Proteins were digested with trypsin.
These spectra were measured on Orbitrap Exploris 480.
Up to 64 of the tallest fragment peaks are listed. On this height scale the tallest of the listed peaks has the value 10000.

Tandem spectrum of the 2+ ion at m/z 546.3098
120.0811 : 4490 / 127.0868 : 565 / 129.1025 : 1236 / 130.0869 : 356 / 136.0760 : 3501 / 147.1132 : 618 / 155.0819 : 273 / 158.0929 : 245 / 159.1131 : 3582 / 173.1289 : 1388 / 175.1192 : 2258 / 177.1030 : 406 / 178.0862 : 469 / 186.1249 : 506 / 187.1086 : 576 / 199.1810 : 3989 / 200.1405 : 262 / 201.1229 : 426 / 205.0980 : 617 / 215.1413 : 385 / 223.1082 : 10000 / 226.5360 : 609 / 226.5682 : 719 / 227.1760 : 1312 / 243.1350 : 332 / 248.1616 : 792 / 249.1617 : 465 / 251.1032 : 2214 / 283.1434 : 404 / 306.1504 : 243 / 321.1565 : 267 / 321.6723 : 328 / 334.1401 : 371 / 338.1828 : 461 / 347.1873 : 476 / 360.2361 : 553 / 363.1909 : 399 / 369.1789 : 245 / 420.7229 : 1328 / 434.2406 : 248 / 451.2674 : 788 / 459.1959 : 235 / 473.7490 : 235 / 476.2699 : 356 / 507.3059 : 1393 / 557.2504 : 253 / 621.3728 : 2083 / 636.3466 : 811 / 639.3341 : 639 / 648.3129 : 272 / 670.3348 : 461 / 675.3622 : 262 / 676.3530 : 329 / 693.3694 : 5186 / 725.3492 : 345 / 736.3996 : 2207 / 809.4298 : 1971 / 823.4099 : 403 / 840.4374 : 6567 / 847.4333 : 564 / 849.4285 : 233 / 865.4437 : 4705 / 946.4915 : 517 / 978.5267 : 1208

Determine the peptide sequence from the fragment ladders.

Neutral mass 1090.605 Da (precursor m/z 546.3098, 2+).

For the y series, read from the C-terminus and start from water plus a proton (19.018):
y1 175.1192: +156.1014 = R
y2 338.1828: +163.0636 = Y
y3 451.2674: +113.0846 = L/I
y5 621.3728: +170.1054 = possibly A + V, or G + L/I (order not shown)
y6 736.3996: +115.0268 = D
y7 865.4437: +129.0441 = E
y8 978.5267: +113.0830 = L/I
From the final y ion to the whole peptide (MH+): 113.09 = L/I

What the steps support is LLED[gap 170.1054]LYR; they leave the rest open. L = Leu or Ile.

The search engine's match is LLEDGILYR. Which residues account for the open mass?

Gap 170.1054 -> GI (170.106)
The whole peptide comes to 1090.602 Da, against 1090.605 measured.

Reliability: 99%
Fragment annotation: imm. Y at 136.0760 | y1-NH3 at 158.0929 | y1 at 175.1192 | a2 at 199.1810 | b2 at 227.1760 | y2-NH3 at 321.1565 | y2 at 338.1828 | y3-NH3 at 434.2406 | y3 at 451.2674 | y5 at 621.3728 | y6 at 736.3996 | y7-H2O at 847.4333 | y7 at 865.4437 | y8 at 978.5267